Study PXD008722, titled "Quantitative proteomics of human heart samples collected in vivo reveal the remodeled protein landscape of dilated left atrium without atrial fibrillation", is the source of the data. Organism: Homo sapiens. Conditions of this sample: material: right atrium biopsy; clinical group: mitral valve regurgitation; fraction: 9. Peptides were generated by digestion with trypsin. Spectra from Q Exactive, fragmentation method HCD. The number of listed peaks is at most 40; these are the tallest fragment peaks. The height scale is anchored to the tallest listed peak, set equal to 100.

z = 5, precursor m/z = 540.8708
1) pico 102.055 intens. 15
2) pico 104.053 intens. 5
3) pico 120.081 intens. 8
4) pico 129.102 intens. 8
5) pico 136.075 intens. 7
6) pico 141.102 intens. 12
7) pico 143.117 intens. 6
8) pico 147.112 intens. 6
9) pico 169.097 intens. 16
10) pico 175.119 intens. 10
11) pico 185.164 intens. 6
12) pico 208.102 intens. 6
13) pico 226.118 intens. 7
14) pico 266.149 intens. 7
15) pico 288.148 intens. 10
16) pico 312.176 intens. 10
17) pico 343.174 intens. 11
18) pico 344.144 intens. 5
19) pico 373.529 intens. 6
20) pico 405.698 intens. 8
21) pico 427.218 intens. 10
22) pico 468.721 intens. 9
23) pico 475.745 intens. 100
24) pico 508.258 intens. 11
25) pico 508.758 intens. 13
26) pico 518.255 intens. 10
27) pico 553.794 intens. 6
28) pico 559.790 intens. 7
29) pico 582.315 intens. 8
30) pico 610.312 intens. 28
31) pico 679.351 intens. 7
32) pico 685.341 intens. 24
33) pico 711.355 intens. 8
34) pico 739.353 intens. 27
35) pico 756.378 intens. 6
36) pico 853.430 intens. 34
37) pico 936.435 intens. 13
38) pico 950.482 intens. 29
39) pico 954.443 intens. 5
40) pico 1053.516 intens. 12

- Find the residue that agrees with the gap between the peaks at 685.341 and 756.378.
  The gap comes to 71.037. The residue that fits is alanine (A), residue mass 71.037.

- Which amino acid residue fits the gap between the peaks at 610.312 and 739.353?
  Observed 129.041, residue mass 129.043, matched to glutamate (E).

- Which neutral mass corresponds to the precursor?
  (m/z − 1.00728) × 5 = 2699.318 Da.

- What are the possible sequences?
  RMPPGAEAGSVVLDDSPAPPAPFEHR [firm]

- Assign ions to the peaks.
  102.055 is immonium E; 104.053 is immonium M; 120.081 is immonium F; 141.102 is internal PA-CO; 169.097 is internal PA; 175.119 is y1; 226.118 is internal PGA; 266.149 is internal PAP; 288.148 is b2; 312.176 is y2; 343.174 is y5++; 344.144 is internal LDD; 373.529 is y10+++; 405.698 is b8++; 427.218 is y7++; 468.721 is b10-H2O++; 475.745 is y8++; 518.255 is b11-H2O++; 559.790 is y10++; 582.315 is a6; 610.312 is b6; 685.341 is y5; 711.355 is a7; 739.353 is b7; 756.378 is y6; 853.430 is y7; 936.435 is b10-H2O; 950.482 is y8; 954.443 is b10; 1053.516 is b11

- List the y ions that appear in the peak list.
  y1, y2, y5, y6, y7, y8 and y10.

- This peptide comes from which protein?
  Myosin light chain kinase 3 (MYLK3, Q32MK0), residues 475 to 500.

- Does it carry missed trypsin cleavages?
  1 in total, after R1.